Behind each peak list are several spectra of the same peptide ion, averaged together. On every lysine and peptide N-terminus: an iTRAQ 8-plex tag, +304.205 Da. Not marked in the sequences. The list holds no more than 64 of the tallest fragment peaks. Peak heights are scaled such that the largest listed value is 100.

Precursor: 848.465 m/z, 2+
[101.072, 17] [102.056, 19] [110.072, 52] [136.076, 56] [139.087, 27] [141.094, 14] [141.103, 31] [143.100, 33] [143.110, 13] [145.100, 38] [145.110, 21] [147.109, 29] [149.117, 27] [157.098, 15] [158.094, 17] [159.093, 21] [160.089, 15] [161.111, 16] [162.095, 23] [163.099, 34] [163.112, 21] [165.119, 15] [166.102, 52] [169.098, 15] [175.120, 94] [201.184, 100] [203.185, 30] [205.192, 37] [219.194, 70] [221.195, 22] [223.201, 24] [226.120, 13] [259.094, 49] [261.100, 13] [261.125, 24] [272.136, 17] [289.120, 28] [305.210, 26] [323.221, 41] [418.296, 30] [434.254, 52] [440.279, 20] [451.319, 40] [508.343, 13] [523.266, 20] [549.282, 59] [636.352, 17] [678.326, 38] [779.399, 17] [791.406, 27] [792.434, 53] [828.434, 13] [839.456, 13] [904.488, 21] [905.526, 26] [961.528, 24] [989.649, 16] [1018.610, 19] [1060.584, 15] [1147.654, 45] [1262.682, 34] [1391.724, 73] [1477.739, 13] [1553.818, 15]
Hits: {"EDELIGVISFNR": "99%"}
Chemical formula: C68[13C]7H122N19[15N]O24 | Calculated monoisotopic mass: 1694.9146 Da | Intensity explained: 33% | Bond coverage: 9 of 11 | Stretches of unproven order: S9-N11
Interpreted peaks: [(175.12, "y1"), (549.28, "b2"), (792.43, "y7"), (434.25, "b1"), (1147.65, "y10"), (678.33, "b3"), (1262.68, "y11"), (791.41, "b4"), (905.53, "y8"), (305.21, "tag ion"), (961.53, "b6"), (904.49, "b5"), (523.27, "y4"), (1018.61, "y9"), (102.06, "immonium E"), (636.35, "y5"), (272.14, "y2-17"), (158.09, "y1-17"), (1060.58, "b7"), (839.46, "prec-18(2+)")]

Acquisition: Material from Escherichia coli was analysed. Fragmentation used: HCD.